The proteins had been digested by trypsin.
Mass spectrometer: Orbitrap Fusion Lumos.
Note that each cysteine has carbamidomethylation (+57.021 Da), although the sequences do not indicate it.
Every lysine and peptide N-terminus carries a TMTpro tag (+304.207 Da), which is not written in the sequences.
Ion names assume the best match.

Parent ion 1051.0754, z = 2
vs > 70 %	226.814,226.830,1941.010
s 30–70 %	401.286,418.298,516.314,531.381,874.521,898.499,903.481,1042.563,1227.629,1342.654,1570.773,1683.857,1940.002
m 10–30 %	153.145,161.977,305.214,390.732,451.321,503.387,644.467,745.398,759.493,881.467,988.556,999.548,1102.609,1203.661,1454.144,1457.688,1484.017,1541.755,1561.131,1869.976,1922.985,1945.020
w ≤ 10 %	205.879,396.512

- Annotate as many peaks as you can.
  intact tag at 305.214, y3 at 401.286, b1 at 418.298, a2 at 503.387, y4 at 516.314, b2 at 531.381, b3 at 644.467, b4 at 759.493, b5 at 874.521, y8-17 at 881.467, y8 at 898.499, b6 at 988.556, y9 at 999.548, precursor-17^2 at 1042.563, b7 at 1102.609, b8 at 1203.661, y11 at 1227.629, y12 at 1342.654, y13 at 1457.688, y14 at 1570.773, y15 at 1683.857

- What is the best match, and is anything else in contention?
  LLLDDNNTPGLDDILR
Confidence: secure

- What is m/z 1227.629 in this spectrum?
  m/z 1227.629 is labelled y11, which refers to the last 11 residues (NNTPGLDDILR), charge 1+.

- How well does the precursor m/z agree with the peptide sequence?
  The calculated value is m/z 1051.0766, and the resulting error is -1.2 ppm.